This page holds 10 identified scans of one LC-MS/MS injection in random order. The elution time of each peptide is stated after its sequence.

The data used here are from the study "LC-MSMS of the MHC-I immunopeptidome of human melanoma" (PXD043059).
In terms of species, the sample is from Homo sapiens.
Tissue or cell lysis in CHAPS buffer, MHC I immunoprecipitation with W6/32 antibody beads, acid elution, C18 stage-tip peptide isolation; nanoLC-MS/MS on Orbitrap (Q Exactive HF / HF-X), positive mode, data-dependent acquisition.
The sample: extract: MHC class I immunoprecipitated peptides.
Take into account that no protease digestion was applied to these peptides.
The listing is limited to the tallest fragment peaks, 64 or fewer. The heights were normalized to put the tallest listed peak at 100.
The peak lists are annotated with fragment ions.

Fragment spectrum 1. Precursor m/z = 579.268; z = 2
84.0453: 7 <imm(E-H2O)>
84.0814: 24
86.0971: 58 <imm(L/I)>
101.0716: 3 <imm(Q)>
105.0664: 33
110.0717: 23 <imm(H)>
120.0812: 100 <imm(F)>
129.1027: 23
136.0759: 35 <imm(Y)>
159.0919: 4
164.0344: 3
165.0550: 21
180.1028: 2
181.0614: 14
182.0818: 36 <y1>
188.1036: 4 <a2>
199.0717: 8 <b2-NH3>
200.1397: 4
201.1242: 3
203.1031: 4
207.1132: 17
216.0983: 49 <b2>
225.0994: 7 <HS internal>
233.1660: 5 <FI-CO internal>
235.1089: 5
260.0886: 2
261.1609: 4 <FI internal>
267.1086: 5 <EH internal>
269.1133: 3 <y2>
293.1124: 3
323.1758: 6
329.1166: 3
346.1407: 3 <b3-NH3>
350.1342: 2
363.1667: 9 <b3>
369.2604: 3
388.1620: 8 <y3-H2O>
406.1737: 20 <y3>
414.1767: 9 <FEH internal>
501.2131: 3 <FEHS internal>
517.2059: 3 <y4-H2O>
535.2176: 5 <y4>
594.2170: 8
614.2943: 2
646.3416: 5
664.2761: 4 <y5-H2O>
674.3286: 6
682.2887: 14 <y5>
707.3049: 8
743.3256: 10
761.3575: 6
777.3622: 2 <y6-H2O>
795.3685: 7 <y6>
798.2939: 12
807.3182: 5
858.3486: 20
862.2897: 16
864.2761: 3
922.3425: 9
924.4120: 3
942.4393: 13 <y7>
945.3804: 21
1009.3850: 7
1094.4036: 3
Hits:
  SQFIFEHSY (near certain, 99%)
Elution time: 66.2 minutes

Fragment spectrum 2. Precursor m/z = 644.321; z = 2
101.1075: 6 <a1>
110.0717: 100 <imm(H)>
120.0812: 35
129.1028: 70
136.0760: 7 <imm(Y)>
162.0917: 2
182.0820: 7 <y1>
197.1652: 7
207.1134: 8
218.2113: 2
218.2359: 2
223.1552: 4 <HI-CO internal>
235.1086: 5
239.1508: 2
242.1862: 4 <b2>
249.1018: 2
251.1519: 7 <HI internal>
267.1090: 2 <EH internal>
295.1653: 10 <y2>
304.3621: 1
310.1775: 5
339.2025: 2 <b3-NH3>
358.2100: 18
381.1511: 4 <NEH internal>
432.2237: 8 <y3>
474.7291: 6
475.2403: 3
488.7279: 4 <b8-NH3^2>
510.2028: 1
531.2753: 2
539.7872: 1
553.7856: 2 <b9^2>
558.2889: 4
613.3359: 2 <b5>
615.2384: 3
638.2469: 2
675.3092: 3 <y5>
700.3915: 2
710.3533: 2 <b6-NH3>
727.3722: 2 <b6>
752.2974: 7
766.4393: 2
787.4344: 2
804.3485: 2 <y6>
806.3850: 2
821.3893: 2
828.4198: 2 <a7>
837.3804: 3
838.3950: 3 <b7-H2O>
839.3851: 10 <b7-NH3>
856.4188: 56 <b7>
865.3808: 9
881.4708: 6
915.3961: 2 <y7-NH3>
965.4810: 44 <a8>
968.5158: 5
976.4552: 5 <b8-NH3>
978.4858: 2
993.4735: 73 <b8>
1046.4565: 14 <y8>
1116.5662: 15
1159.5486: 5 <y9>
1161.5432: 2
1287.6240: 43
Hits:
  KLNQENEHIY (near certain, 99%)
Elution time: 33.9 minutes

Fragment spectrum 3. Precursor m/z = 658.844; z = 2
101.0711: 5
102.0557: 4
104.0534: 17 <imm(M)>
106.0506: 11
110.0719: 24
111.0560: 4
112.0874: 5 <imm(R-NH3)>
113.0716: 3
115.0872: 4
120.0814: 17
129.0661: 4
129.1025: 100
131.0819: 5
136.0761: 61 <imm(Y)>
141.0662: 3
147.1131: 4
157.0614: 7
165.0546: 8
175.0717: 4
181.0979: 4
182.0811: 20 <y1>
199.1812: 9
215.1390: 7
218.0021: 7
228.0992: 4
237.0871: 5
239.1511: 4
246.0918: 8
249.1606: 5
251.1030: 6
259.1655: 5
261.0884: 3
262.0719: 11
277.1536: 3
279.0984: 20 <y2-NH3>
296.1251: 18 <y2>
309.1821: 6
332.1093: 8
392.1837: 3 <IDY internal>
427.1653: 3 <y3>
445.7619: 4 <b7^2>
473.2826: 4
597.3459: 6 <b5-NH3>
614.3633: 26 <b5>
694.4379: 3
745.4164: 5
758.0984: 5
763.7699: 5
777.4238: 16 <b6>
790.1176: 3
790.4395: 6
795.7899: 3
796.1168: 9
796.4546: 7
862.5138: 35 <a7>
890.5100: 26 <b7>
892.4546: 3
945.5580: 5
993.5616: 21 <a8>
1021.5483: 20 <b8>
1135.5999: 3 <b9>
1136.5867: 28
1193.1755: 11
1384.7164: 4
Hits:
  RTKIDYLMNY (very likely, 90%)
Elution time: 60.6 minutes

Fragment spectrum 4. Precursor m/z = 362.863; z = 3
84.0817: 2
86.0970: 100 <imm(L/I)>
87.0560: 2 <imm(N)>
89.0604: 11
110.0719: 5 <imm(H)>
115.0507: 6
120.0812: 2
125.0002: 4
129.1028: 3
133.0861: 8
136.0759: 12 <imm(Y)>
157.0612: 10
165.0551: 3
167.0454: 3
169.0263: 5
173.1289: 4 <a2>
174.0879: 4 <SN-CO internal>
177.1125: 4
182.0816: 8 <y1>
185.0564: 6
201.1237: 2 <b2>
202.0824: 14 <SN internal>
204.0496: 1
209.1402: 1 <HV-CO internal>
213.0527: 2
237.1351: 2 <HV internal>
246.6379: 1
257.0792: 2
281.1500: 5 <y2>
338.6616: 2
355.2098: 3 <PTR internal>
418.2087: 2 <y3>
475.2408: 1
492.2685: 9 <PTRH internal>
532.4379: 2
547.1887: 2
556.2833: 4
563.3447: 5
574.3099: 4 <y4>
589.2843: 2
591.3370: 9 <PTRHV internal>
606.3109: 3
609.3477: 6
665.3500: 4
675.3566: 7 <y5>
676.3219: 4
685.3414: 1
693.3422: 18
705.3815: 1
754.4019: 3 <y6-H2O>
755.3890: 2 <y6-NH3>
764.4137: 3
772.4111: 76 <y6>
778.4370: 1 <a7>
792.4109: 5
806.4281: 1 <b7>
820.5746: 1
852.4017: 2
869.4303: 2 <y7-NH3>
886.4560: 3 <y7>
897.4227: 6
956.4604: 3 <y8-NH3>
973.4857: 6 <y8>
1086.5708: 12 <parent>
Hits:
  ISNPTRHVY (near certain, 99%)
Elution time: 32.5 minutes

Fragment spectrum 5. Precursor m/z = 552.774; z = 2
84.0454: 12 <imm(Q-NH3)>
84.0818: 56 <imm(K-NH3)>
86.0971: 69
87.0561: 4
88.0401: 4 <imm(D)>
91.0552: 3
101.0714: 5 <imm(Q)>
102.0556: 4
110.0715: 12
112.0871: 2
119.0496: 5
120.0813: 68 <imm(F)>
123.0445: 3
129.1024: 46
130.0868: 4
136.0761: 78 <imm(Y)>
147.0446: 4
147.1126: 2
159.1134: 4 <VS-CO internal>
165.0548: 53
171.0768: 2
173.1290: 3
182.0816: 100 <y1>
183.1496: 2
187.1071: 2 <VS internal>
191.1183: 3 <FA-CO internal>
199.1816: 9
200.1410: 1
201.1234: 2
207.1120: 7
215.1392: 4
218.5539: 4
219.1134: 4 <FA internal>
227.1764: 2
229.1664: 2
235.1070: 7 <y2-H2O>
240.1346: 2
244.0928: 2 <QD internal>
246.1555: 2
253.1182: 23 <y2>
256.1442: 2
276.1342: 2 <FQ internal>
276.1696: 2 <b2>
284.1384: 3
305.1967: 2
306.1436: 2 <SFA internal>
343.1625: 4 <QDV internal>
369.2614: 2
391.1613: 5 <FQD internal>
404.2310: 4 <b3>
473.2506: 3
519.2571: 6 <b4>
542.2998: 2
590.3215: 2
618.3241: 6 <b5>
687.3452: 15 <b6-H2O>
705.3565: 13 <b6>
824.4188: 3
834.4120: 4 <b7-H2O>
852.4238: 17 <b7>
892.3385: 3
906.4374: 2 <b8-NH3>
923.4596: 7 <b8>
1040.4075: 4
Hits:
  KFQDVSFAY (near certain, 99%)
Elution time: 65.1 minutes

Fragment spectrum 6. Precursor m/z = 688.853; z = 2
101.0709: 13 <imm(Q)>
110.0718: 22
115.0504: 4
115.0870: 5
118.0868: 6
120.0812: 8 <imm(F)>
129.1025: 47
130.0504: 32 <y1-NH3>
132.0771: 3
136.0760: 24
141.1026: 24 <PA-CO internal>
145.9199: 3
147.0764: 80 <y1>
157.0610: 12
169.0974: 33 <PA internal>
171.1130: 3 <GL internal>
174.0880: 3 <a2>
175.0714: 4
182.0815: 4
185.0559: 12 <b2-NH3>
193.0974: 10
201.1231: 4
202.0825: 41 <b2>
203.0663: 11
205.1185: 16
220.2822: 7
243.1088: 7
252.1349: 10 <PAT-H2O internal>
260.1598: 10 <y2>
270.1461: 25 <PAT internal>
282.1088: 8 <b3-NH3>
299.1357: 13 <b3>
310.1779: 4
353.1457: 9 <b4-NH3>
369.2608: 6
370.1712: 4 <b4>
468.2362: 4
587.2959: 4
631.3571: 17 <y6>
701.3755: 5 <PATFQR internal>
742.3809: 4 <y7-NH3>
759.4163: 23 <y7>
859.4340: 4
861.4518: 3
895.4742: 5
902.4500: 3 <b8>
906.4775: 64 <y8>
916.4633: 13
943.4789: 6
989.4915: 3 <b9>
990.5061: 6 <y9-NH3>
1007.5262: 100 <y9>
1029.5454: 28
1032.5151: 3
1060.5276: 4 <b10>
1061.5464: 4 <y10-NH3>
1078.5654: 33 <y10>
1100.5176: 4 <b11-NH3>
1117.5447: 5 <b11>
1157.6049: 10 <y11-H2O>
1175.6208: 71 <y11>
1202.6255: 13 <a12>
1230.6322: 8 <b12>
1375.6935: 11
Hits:
  SNPATFQRSAGLQ (near certain, 99%)
Elution time: 44.8 minutes

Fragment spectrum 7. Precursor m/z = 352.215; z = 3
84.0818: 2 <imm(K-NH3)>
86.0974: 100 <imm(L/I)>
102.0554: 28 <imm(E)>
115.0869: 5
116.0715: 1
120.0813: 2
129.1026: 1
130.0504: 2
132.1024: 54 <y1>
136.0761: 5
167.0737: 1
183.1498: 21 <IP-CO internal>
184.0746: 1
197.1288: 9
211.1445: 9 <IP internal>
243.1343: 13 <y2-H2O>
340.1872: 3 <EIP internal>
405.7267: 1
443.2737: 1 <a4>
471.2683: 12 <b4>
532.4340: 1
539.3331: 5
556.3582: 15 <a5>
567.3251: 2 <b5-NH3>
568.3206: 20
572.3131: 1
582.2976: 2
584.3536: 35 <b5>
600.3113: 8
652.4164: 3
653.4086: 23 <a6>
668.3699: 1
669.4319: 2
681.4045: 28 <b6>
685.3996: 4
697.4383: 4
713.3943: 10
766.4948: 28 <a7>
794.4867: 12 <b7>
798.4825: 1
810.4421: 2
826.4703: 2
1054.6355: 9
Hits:
  KRGEIPLEL (near certain, 99%)
Elution time: 61.3 minutes

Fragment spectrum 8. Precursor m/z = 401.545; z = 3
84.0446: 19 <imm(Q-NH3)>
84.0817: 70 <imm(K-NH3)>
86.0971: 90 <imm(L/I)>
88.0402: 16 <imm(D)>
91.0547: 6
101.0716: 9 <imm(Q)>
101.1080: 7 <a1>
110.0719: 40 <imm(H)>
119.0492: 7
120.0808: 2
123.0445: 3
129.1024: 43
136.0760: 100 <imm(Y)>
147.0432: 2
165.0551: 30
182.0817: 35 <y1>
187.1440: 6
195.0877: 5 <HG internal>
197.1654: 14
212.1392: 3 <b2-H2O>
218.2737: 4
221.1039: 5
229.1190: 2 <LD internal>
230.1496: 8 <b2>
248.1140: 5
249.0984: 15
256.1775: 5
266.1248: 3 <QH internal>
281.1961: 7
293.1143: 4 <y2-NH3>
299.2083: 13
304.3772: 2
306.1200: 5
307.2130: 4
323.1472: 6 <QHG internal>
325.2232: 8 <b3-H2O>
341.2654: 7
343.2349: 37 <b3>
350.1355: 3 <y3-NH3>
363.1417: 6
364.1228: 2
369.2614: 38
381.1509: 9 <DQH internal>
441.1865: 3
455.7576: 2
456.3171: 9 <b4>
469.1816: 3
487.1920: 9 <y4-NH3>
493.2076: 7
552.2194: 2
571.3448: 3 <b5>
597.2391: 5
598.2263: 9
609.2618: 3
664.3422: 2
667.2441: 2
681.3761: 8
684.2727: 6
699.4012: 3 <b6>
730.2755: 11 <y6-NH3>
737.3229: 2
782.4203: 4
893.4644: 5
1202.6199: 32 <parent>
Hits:
  KTLLDQHGQY (near certain, 99%)
Elution time: 40.3 minutes

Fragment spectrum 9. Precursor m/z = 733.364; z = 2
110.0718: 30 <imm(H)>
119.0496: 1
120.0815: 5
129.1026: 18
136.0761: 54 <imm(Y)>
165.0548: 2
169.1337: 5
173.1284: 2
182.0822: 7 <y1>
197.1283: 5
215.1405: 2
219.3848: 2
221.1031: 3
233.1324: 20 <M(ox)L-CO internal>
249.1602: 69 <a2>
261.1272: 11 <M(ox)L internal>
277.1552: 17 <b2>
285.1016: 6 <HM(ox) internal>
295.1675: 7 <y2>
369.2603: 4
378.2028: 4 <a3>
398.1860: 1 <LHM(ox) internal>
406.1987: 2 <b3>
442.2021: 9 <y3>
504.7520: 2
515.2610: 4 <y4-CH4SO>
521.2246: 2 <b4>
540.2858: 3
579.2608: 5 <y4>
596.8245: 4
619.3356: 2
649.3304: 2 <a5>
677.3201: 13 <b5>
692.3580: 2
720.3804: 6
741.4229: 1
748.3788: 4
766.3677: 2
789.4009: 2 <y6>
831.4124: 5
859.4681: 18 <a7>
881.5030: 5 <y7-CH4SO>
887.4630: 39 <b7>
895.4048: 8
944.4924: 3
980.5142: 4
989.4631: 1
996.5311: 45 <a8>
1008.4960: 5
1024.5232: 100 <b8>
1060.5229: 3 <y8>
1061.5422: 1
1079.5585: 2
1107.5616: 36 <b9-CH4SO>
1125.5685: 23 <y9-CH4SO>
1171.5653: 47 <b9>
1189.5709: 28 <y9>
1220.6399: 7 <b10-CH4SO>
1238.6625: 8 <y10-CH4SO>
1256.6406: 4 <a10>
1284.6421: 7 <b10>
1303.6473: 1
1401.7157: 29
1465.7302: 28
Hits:
  YIEDRPLHM(ox)LY (near certain, 99%)
Elution time: 55.7 minutes

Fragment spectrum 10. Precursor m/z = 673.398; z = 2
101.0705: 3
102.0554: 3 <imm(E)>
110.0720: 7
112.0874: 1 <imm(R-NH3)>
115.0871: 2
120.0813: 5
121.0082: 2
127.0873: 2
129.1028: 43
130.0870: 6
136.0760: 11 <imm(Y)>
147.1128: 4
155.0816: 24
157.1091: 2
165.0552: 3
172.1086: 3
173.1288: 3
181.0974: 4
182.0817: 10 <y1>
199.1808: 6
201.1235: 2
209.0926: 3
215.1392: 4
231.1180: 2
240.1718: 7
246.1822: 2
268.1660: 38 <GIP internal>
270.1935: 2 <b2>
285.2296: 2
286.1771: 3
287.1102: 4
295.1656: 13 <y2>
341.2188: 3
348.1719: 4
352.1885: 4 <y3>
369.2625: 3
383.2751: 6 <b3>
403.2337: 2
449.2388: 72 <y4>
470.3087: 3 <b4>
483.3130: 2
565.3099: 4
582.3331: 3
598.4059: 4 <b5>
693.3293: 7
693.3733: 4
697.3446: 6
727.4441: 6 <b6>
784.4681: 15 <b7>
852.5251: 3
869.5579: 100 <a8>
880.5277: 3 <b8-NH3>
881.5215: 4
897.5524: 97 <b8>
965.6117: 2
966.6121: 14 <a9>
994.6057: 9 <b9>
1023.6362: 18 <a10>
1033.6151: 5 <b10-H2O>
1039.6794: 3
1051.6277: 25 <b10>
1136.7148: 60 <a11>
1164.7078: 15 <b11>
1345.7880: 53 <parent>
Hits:
  RIISKEGIPGLY (near certain, 99%)
Elution time: 61.5 minutes